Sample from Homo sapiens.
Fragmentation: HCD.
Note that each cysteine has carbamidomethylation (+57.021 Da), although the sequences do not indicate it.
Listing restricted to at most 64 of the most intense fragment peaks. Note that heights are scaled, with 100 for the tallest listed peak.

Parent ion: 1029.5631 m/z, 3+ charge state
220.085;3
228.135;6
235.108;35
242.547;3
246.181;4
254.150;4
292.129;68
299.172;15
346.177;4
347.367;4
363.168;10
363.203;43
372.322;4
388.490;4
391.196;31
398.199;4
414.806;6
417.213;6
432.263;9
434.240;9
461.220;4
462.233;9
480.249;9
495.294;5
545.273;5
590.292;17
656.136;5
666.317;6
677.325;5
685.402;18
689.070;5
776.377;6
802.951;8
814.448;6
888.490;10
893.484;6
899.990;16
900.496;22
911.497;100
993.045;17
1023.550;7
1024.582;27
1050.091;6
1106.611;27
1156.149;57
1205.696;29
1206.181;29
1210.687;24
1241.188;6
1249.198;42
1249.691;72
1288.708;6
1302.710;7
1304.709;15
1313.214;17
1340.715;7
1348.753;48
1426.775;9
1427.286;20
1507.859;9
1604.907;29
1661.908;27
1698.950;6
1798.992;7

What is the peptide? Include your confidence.
AYGVAQSVVNLSVHGPPTVSVLPEGPVWVK, confident

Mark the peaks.
246.181 y2, 432.263 y3, 685.402 y6, 814.448 y7, 911.497 y8, 1024.582 y9, 1210.687 y11, 1507.859 y14, 1604.907 y15, 802.951 y15^2+, 1661.908 y16, 1798.992 y17, 899.990 y17^2+, 993.045 y19^2+, 1106.611 y21^2+, 1156.149 y22^2+, 1205.696 y23^2+, 1249.198 y24^2+, 1313.214 y25^2+, 1348.753 y26^2+, 1426.775 y28^2+, 235.108 b2, 292.129 b3, 391.196 b4, 462.233 b5, 590.292 b6, 677.325 b7, 1288.708 b13, 893.484 y8-H2O, 1304.709 y25-NH3^2+, 363.203 a4, 434.240 a5, 1023.550 p-H2O^3+, 228.135 internal-NL, 254.150 internal-GPV, 299.172 internal-VAQ, 900.496 y17^2+ M+1, 1249.691 y24^2+ M+1, 1427.286 y28^2+ M+1

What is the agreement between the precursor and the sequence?
Theoretical m/z = 1029.5606, thus error = +2.4 ppm.

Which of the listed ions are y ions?
y2, y3, y6, y7, y8, y9, y11, y14, y15, y16, y17, y19, y21, y22, y23, y24, y25, y26 and y28.